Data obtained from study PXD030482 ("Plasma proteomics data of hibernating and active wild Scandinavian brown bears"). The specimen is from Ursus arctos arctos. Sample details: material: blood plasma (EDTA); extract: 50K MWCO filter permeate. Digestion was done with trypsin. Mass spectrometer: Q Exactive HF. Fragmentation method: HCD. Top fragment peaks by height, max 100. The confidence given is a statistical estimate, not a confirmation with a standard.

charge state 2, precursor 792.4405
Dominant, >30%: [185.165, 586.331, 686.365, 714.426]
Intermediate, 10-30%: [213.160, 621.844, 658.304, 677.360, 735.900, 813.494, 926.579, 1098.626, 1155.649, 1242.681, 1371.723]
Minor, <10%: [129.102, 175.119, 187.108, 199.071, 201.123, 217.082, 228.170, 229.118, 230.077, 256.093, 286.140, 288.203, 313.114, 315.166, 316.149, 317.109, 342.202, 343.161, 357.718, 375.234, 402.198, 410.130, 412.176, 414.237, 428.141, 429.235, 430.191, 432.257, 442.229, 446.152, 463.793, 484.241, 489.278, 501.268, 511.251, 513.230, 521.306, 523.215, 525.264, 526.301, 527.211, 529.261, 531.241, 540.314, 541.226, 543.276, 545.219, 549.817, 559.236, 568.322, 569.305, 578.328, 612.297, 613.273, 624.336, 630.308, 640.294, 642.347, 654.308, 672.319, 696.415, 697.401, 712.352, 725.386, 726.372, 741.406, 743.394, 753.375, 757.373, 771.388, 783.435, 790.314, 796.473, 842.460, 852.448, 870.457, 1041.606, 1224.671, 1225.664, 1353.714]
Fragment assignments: 175.119 [y(1) +R] | 288.203 [y(2) +L] | 375.234 [y(3) +S] | 432.257 [y(4) +G] | 489.278 [y(5) +G] | 586.331 [y(6) +P] | 714.426 [y(7) +K] | 813.494 [y(8) +V] | 926.579 [y(9) +L] | 463.793 [y(9)²⁺] | 1041.606 [y(10) +D] | 521.306 [y(10)²⁺] | 1098.626 [y(11) +G] | 549.817 [y(11)²⁺] | 1155.649 [y(12) +G] | 578.328 [y(12)²⁺] | 1242.681 [y(13) +S] | 621.844 [y(13)²⁺] | 1371.723 [y(14) +E] | 686.365 [y(14)²⁺] | 735.900 [y(15)²⁺ +V] | 213.160 [b(2) +LV] | 342.202 [b(3) +E] | 429.235 [b(4) +S] | 543.276 [b(6) +GG] | 658.304 [b(7) +D] | 771.388 [b(8) +L] | 870.457 [b(9) +V] | 568.322 [y(6)-H2O] | 569.305 [y(6)-NH3] | 696.415 [y(7)-H2O] | 697.401 [y(7)-NH3] | 796.473 [y(8)-NH3] | 1224.671 [y(13)-H2O] | 1225.664 [y(13)-NH3] | 1353.714 [y(14)-H2O] | 677.360 [y(14)-H2O²⁺] | 525.264 [b(6)-H2O] | 640.294 [b(7)-H2O] | 753.375 [b(8)-H2O] | 852.448 [b(9)-H2O] | 185.165 [a(2)] | 630.308 [a(7)] | 743.394 [a(8)] | 842.460 [a(9)] | 783.435 [parent-H2O²⁺] | 199.071 [internal ES-H2O] | 201.123 [internal SL] | 217.082 [internal ES] | 228.170 [internal VK] | 229.118 [internal VE] | 230.077 [internal GGD] | 286.140 [internal GDL] | 315.166 [internal GGSL] | 316.149 [internal VES] | 317.109 [internal SGGD] | 343.161 [internal GGDL]
Best candidate: LVESGGDLVKPGGSLR (confidence 99%)
Neutral mass: 1582.866 Da
Cleavage: one end was not made by the enzyme
Stretches of unproven order: none